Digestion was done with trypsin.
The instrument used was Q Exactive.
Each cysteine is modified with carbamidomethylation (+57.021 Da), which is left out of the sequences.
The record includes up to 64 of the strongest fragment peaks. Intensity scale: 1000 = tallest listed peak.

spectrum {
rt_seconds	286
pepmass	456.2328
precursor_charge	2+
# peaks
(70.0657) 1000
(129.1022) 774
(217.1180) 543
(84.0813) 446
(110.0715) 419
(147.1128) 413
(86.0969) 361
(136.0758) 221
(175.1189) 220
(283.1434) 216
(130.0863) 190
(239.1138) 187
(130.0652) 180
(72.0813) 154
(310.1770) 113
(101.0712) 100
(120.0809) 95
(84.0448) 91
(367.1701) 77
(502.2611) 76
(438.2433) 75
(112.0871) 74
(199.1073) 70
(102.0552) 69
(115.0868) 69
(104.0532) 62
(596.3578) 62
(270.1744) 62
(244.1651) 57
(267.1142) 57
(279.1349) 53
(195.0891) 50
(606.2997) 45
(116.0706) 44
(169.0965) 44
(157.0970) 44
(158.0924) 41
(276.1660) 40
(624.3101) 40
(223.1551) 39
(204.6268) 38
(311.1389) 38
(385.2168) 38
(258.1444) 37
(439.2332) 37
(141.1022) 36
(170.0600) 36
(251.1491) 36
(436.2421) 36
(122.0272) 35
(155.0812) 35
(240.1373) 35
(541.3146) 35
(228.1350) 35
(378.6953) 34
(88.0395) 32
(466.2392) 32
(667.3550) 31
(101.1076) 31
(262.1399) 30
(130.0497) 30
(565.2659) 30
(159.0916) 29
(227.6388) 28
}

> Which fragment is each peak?
mz,ion
217.1180,y(2)
239.1138,b(2)
367.1701,b(3)
466.2392,b(4)
624.3101,b(6)
102.0552,y(1)-H2O
199.1073,y(2)-H2O
606.2997,b(6)-H2O
438.2433,a(4)
258.1444,int. VSA
70.0657,P immonium
72.0813,V immonium
84.0448,Q-NH3 immonium
101.0712,Q immonium
110.0715,H immonium

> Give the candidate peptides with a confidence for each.
THQVSAAPT (prob. 0.95)